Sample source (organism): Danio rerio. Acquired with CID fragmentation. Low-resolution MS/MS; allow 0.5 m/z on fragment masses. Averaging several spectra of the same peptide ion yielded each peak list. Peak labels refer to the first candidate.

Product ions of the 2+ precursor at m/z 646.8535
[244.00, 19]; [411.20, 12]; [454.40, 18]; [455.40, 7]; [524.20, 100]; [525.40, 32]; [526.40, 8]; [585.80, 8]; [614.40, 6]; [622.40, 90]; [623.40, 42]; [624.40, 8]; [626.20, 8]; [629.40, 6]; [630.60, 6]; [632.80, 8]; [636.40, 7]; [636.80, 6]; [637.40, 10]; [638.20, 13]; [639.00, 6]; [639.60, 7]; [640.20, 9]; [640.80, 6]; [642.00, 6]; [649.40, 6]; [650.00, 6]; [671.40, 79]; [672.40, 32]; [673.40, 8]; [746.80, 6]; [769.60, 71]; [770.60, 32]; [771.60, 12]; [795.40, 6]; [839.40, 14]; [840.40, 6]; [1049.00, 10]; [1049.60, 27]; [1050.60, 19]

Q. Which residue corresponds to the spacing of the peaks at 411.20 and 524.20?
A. The match is leucine or isoleucine (L/I): gap 113.00, residue mass 113.08.

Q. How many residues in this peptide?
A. 12 amino acid residues.

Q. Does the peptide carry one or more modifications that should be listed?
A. Yes, the peptide is modified: cyclisation to pyroglutamate on Q1.

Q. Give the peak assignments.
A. 524.20 = b5+, 622.40 = y6+, 671.40 = b6+, 769.60 = y7+, 623.40 = y6+ 13C, 770.60 = y7+ 13C, 672.40 = b6+ 13C, 525.40 = y5+, 1049.60 = b10+, 1050.60 = b10+ 13C, 454.40 = y4+, 839.40 = b8+, 638.20 = prec-H2O++, 411.20 = b4+, 526.40 = y5+ 13C, 455.40 = y4+ 13C, 840.40 = b8+ 13C

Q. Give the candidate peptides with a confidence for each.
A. Q[-17.0265]GQNLFPAPLPK
Posterior probability: 99%